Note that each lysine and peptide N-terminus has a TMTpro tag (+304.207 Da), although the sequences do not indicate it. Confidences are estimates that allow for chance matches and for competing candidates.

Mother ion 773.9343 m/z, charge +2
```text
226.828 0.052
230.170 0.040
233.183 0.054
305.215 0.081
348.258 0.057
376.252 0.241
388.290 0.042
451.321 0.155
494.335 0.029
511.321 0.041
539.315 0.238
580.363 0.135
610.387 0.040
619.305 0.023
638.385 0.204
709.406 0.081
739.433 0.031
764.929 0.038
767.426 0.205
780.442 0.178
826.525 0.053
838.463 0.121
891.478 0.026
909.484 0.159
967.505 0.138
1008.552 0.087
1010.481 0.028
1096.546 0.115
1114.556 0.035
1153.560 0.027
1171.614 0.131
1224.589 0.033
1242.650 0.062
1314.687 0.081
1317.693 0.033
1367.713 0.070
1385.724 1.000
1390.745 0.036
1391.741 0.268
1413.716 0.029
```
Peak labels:
mz,ion
451.321,y1
580.363,y2
709.406,y3
780.442,y4
909.484,y5
1008.552,y6
1171.614,y7
376.252,b1
539.315,b2
638.385,b3
767.426,b4
838.463,b5
967.505,b6
1096.546,b7
891.478,y5-H2O
348.258,a1
511.321,a2
610.387,a3
739.433,a4
764.929,precursor-H2O^2+
305.215,intact tag
Call: AYVEAEEK (confidence 0.99)
Mass error: +0.3 ppm; Bonds covered: 7 of 7; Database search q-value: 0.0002; Protein match: Ribonucleoside-diphosphate reductase (nrdA, Q6MLM3); Residues: 371-378; Species: Bdellovibrio bacteriovorus; Neutral mass: 1545.854 Da; Order not fixed by the main ion series: none

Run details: The sample was taken from Bdellovibrio bacteriovorus HD100. Conditions of this sample: strain: HD100 and K-12 MG1655; material: cell pellet; genotype: wild type; medium: Ca/HEPES buffer. Cleaved with trypsin. Run on Orbitrap Fusion Lumos.